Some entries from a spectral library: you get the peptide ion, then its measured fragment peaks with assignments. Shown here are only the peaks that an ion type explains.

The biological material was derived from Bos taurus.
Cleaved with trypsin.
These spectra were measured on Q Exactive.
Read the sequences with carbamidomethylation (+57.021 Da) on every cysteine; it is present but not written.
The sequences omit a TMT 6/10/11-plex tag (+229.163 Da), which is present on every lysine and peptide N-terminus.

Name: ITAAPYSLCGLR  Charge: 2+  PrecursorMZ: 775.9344
112.087 35 immonium R-NH3
133.043 50 immonium C(cam)
136.076 155 immonium Y
158.093 71 y1-NH3
175.119 294 y1
230.171 999 cleaved tag
288.204 32 y2
315.260 129 a1
330.144 32 PYS-H2O internal
343.255 120 b1
348.156 31 PYS internal
444.303 75 b2
488.229 29 y4-NH3
515.341 83 b3
586.377 144 b4
933.524 25 b7
965.488 91 y8
1036.526 38 y9
1107.561 42 y10
1208.611 107 y11
Assignment confidence: 99%

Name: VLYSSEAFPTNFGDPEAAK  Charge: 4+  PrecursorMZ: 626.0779
102.055 141 immonium E
120.081 999 immonium F
136.076 855 immonium Y
171.113 56 PT-CO internal
181.097 51 PT-H2O internal
199.108 157 PT internal
227.103 194 PE internal
230.170 330 cleaved tag
295.141 54 PTN-H2O internal
313.151 87 PTN internal
329.238 91 b1
372.726 64 y5(2+)
376.276 551 y1
430.286 76 y2-NH3
442.323 137 b2
447.313 249 y2
518.350 241 y3
605.387 81 b3
632.268 97 PTNFGD internal
647.393 81 y4
692.417 86 b4
744.445 203 y5
761.441 86 b5-H2O
779.451 52 b5
908.492 177 b6
979.529 170 b7
1126.596 59 b8
Assignment confidence: 99%

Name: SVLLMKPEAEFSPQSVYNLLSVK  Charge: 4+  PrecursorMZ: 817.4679
101.071 74 immonium Q
120.081 290 immonium F
136.076 388 immonium Y
159.112 110 SV-CO internal
187.107 66 SV internal
198.123 51 PQ-CO internal
201.123 91 LS internal
226.118 288 PQ internal
227.102 44 PE internal
230.170 527 cleaved tag
278.113 41 YN internal
295.140 450 SPQ-H2O internal
313.150 174 SPQ internal
317.202 49 b1
376.275 999 y1
416.270 86 b2
475.343 439 y2
529.353 89 b3
544.366 39 y3-H2O
562.375 839 y3
565.871 446 b6(2+)
642.438 75 b4
675.459 332 y4
678.919 100 b8(2+)
714.439 89 b9(2+)
773.482 40 b5
778.958 372 b10(2+)
788.544 77 y5
852.492 347 b11(2+)
887.003 164 b12-H2O(2+)
896.008 825 b12(2+)
1008.563 128 b14(2+)
1043.076 183 b15-H2O(2+)
1052.082 104 b15(2+)
1092.608 49 b16-H2O(2+)
1101.609 58 b16(2+)
1130.742 59 b6
Assignment confidence: 90%

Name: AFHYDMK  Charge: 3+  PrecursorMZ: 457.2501
104.054 14 immonium M
110.072 999 immonium H
120.081 170 immonium F
136.076 598 immonium Y
230.170 379 cleaved tag
251.102 22 YD-CO internal
273.212 72 a1
279.098 20 YD internal
285.135 12 FH internal
293.171 93 b3(2+)
301.131 12 HY internal
301.208 296 b1
376.276 169 y1
420.281 135 a2
432.216 89 b5(2+)
448.276 495 b2
461.736 11 y5(2+)
507.316 216 y2
557.340 86 a3
585.334 144 b3
604.338 13 y3-H2O
622.344 187 y3
785.405 67 y4
863.425 13 b5
Assignment confidence: 99%